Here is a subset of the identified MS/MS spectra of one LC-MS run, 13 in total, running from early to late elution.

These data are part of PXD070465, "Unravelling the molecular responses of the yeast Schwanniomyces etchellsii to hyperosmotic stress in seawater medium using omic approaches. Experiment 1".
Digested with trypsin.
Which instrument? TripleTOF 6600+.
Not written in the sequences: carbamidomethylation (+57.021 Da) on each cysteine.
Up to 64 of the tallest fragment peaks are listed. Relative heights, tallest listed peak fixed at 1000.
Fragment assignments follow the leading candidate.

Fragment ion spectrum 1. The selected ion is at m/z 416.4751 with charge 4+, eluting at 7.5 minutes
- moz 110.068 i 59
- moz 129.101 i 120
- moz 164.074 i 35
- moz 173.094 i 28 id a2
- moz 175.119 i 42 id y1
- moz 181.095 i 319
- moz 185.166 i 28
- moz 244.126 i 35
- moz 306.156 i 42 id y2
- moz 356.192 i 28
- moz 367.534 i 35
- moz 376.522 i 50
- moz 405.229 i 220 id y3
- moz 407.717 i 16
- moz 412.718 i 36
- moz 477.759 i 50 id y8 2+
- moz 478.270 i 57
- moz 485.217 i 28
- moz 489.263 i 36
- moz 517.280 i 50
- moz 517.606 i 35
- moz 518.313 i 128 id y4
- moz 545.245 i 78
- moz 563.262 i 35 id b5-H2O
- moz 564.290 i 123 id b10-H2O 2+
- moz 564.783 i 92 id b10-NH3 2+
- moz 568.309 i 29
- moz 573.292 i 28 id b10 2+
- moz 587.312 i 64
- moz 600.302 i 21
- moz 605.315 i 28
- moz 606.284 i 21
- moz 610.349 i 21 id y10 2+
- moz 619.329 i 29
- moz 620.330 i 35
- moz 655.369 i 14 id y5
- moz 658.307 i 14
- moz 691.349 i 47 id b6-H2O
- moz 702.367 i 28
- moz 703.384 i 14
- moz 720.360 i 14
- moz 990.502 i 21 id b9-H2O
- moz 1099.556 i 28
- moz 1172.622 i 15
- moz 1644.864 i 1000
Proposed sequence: EADKHKGELHIVMR
Assignment confidence: almost certain, 99%
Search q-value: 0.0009
Residues the ladder does not order: E1-K4, H5-K6, G7-L9

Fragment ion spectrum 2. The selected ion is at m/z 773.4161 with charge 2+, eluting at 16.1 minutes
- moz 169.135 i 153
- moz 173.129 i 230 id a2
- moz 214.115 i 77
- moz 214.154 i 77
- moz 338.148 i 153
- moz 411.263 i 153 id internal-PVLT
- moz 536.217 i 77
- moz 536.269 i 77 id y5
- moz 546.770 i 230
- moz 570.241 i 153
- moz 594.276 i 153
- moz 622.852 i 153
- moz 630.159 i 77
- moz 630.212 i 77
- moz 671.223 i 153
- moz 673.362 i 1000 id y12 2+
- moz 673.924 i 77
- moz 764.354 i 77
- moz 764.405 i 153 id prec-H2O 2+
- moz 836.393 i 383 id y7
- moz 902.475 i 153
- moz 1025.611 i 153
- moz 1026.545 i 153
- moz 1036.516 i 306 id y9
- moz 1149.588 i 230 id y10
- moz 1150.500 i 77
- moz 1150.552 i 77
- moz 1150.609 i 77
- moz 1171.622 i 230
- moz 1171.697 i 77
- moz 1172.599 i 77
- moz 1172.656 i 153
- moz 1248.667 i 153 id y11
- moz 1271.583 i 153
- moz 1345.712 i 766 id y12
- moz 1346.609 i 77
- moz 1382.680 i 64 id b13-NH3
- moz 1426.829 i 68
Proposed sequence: TVPVLTVYHNTSSK
Assignment confidence: highly likely, 90%
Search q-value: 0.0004
Residues the ladder does not order: T1-V2, T6-V7, Y8-H9, N10-K14

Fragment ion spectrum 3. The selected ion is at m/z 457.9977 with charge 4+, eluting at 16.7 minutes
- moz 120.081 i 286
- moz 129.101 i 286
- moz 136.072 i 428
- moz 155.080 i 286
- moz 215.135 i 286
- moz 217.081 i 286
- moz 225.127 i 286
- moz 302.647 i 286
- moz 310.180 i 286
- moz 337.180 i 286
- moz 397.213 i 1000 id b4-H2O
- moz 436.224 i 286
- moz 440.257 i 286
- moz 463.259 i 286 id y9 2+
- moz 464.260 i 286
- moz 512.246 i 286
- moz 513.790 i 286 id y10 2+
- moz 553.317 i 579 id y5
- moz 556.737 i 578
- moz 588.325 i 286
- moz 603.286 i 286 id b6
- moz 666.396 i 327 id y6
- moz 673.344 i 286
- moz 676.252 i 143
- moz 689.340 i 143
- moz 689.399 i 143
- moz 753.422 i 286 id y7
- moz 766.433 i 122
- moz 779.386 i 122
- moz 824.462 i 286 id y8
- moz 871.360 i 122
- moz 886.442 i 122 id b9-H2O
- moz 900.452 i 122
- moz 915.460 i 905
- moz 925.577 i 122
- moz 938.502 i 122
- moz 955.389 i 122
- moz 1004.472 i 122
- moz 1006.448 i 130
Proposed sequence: TKGQGMLSTTASLGALHR
Assignment confidence: highly likely, 90%
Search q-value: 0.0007
Residues the ladder does not order: T1-M6, L7-S8, G14-R18

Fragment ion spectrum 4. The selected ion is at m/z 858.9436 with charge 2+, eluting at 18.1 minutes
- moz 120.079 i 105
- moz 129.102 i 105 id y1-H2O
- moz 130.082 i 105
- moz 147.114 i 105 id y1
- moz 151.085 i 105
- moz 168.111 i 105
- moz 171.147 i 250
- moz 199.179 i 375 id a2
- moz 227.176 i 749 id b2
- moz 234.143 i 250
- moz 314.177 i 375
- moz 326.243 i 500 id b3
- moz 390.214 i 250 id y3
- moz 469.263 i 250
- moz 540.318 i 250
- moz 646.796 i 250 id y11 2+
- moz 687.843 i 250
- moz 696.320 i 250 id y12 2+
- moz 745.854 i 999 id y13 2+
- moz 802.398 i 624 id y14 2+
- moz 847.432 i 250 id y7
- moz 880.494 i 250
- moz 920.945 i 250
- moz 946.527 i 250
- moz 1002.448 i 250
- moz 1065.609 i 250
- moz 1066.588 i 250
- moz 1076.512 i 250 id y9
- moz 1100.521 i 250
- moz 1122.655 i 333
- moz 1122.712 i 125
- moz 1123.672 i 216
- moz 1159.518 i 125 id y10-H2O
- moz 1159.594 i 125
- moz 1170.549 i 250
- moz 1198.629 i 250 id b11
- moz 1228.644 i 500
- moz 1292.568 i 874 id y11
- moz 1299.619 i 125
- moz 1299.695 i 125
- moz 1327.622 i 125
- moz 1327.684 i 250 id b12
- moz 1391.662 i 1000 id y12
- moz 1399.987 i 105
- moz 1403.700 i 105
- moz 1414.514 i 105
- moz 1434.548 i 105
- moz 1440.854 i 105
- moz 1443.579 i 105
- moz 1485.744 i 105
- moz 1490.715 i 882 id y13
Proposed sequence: IIVVDTNDAKEEWGK
Assignment confidence: almost certain, 99%
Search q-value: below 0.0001
Residues the ladder does not order: D5-T6, N7-D8, A9-E11, W13-G14

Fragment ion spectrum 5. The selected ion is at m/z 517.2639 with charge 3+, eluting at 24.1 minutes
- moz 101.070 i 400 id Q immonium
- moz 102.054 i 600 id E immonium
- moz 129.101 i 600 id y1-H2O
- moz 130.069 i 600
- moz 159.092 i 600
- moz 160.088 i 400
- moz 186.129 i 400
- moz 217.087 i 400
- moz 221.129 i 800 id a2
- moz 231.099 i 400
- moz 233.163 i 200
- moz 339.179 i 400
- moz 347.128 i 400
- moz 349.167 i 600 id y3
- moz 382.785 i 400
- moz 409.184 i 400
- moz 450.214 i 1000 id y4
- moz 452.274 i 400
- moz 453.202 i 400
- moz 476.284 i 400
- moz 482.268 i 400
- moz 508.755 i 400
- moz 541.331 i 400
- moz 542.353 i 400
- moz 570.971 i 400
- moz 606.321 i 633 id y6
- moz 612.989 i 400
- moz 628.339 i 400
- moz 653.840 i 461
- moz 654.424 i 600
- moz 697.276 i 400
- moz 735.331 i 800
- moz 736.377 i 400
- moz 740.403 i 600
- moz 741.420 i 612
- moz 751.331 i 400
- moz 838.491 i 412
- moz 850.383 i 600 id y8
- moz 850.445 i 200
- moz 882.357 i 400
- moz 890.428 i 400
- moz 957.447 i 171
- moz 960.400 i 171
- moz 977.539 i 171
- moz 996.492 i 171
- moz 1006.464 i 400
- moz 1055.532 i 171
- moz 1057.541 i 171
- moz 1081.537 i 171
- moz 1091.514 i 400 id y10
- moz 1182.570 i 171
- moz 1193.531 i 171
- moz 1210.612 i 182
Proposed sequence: TFPIQLDEGVTDSK
Assignment confidence: highly likely, 90%
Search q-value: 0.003
Residues the ladder does not order: T1-I4, Q5-L6, D7-E8, G9-V10, D12-K14

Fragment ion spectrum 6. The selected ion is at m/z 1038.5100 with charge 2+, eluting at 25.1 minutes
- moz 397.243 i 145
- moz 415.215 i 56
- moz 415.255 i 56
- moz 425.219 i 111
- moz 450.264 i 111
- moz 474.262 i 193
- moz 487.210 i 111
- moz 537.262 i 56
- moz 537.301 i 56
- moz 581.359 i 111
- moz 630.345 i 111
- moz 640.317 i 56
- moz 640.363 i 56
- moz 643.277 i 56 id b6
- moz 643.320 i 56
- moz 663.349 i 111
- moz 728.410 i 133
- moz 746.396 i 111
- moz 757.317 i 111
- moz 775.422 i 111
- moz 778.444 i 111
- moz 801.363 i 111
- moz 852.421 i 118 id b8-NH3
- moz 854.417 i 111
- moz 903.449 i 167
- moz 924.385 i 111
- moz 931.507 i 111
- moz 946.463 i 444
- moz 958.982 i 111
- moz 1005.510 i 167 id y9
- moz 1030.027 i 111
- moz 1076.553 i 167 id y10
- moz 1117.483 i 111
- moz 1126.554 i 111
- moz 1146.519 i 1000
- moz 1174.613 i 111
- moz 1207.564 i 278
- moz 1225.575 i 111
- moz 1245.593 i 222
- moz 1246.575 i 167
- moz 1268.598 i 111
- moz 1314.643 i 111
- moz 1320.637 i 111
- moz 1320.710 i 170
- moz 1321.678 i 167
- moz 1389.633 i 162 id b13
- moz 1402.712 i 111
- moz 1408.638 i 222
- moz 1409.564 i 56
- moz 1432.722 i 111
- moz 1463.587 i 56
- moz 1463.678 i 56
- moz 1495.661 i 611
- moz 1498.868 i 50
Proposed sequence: STENPNIIMASCAQVALEK
Assignment confidence: highly likely, 90%
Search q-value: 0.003
Residues the ladder does not order: S1-N6, I7-M9, S11-A13, Q14-K19

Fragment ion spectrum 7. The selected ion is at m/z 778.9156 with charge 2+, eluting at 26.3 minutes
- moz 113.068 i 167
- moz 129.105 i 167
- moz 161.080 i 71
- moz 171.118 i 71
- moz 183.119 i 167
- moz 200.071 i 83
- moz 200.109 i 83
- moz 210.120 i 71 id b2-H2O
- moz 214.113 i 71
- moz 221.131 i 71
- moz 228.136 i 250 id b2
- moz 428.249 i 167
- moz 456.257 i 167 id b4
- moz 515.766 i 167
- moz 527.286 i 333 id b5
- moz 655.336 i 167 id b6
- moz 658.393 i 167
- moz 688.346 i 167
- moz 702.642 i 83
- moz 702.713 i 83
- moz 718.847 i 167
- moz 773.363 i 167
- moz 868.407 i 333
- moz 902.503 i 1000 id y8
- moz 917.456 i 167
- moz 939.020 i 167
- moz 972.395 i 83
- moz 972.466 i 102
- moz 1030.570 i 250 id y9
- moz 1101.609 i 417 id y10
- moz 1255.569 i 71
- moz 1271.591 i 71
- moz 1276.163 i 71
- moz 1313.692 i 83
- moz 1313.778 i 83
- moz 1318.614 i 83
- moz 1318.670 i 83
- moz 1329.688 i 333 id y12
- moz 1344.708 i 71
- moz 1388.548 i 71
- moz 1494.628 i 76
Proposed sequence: NIDLAQPLSTISER
Assignment confidence: highly likely, 90%
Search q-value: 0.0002
Residues the ladder does not order: N1-I2, D3-L4, P7-R14

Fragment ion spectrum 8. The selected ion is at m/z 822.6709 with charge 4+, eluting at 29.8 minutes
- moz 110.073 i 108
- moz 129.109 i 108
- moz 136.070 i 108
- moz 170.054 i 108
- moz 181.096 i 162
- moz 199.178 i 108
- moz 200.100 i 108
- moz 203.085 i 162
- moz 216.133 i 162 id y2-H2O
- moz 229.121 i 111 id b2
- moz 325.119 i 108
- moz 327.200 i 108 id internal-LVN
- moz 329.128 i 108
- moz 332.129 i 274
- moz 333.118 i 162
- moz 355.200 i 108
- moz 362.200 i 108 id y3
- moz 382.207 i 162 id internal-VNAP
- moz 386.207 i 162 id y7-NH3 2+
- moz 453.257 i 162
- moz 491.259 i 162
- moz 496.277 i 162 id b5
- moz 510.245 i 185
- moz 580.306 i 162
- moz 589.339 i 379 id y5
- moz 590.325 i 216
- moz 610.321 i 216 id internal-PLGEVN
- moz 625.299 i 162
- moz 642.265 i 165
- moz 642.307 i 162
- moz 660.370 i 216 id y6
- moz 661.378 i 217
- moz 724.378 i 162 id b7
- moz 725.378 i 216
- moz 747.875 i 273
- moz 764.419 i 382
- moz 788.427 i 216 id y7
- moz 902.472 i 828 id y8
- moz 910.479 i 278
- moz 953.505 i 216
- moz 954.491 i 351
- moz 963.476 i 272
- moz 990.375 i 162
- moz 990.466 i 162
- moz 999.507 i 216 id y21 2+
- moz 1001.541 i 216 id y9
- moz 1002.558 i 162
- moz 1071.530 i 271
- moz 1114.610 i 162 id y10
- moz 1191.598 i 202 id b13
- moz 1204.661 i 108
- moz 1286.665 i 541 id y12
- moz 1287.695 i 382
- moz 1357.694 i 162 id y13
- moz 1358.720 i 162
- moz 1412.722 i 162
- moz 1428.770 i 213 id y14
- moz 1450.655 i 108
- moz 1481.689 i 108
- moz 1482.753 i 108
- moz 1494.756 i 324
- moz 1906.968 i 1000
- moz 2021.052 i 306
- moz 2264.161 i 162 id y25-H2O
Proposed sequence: EVPLGEVNAPAGGVAGNAGAQAAGDLVNQAVQQSK
Assignment confidence: highly likely, 90%
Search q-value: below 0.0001
Residues the ladder does not order: E1-V2, P3-G5, E6-V7, N8-G13, A15-Q21, G24-D25, V31-Q32, Q33-K35

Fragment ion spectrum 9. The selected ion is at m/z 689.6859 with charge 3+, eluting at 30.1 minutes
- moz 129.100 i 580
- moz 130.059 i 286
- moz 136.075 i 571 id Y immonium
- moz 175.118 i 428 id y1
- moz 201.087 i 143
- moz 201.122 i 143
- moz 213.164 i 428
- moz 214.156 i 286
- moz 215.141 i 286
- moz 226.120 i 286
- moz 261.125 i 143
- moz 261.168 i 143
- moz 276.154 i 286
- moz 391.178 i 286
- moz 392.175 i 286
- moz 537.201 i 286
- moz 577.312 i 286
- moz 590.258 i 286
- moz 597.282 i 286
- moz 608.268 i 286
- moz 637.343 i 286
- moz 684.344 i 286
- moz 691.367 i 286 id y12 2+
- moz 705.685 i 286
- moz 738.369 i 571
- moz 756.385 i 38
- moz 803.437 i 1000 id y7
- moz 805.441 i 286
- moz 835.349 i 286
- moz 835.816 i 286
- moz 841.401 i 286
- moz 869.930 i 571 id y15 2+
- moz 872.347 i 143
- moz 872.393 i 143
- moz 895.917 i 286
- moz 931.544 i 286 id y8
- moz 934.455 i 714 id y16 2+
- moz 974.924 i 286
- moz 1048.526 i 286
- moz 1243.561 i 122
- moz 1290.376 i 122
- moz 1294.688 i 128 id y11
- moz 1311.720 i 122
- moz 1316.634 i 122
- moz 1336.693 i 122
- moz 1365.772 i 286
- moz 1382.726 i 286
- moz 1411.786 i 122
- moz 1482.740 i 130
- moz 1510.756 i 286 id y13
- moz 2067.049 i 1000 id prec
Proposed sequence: AKEDLESAYEKMEAALLR
Assignment confidence: highly likely, 90%
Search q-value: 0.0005
Residues the ladder does not order: A1-K2, D4-L5, A8-E10, M12-L17

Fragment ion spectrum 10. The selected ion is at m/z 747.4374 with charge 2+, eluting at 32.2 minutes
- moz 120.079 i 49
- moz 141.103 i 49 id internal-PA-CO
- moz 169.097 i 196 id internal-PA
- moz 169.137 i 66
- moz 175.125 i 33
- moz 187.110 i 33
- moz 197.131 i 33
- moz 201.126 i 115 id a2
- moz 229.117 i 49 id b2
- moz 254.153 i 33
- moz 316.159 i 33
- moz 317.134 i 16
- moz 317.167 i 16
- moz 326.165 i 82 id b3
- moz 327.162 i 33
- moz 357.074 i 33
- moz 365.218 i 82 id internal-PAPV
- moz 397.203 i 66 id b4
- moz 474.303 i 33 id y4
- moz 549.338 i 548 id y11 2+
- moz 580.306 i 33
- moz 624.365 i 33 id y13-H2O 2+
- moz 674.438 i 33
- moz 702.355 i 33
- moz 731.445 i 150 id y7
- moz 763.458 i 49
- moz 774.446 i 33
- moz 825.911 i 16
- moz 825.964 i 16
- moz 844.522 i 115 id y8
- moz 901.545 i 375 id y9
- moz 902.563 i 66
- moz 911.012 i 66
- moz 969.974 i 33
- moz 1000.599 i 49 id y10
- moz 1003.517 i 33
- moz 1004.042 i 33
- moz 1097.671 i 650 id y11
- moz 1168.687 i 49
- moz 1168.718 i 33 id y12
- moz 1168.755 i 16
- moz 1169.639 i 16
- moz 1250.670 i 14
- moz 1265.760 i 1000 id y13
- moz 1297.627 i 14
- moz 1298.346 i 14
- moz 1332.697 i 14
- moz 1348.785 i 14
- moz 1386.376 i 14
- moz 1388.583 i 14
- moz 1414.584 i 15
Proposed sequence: DIPAPVGLGSIVSIR
Assignment confidence: almost certain, 99%
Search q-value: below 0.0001
Residues the ladder does not order: D1-I2, G9-I11, V12-R15

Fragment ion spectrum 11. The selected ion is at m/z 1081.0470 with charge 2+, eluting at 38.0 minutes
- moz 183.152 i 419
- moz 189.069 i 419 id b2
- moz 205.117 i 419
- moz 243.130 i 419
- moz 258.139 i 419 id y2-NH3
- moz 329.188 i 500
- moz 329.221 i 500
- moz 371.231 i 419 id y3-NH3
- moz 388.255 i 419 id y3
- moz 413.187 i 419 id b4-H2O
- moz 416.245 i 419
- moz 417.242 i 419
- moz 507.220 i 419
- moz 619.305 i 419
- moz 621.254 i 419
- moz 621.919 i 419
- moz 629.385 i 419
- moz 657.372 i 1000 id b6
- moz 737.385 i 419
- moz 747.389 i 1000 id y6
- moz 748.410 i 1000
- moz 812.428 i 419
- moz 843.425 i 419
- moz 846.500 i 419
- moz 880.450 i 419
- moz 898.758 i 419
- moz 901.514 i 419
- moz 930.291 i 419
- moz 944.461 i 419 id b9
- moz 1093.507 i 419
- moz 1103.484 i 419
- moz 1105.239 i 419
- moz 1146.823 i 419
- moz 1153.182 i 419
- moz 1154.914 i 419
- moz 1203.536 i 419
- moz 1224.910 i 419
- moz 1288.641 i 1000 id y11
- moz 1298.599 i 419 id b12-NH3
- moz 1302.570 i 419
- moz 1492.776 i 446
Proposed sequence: GMIELLSEANQEVPDFLQK
Assignment confidence: highly likely, 90%
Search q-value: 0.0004
Residues the ladder does not order: G1-M2, I3-L6, S7-E8, N10-V13, P14-F16, L17-K19

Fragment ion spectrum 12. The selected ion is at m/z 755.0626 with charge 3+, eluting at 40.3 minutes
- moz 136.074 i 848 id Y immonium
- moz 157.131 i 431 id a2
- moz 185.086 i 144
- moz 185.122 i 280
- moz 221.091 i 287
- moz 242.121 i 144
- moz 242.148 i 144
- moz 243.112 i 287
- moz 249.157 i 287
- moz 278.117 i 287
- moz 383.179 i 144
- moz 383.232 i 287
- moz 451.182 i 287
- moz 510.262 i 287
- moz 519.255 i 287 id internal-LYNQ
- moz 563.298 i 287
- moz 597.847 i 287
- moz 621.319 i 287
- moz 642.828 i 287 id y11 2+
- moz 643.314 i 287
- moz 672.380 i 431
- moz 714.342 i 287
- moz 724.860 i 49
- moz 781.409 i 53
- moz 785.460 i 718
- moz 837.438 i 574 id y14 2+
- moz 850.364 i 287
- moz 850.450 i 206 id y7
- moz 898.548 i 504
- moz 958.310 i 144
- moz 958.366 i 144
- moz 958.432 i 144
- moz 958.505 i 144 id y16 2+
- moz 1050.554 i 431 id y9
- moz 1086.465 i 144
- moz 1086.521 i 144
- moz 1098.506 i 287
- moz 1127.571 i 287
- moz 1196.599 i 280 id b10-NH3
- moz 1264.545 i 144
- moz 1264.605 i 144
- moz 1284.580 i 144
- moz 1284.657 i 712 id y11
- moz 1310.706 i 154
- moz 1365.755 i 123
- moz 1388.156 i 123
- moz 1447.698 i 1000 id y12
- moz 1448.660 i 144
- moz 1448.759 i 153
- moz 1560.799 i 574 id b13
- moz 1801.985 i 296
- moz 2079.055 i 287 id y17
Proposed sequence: ALYNQLLYFSSIFDVDKAR
Assignment confidence: highly likely, 90%
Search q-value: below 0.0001
Residues the ladder does not order: A1-L2, N4-Q5, F9-S10, S11-I12, D14-R19

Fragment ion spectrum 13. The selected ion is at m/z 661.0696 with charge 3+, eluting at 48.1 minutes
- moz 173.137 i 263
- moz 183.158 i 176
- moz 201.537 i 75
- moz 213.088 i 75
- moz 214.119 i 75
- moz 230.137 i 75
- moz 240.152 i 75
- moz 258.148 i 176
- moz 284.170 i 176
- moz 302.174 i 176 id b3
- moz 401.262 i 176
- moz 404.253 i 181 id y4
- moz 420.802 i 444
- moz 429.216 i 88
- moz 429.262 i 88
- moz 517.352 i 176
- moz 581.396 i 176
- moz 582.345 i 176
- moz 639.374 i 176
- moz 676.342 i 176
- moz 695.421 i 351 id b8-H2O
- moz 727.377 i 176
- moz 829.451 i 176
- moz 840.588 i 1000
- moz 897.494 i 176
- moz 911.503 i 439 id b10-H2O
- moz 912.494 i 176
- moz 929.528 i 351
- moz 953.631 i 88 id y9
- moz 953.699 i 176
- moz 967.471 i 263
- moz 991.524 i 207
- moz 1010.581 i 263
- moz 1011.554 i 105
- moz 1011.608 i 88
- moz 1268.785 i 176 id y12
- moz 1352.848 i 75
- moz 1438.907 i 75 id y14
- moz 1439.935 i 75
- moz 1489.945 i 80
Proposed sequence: SITAGLGISEVLPLLLSAVK
Assignment confidence: highly likely, 90%
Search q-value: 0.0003
Residues the ladder does not order: S1-T3, A4-L6, G7-I8, S9-V11, L12-L16, S17-K20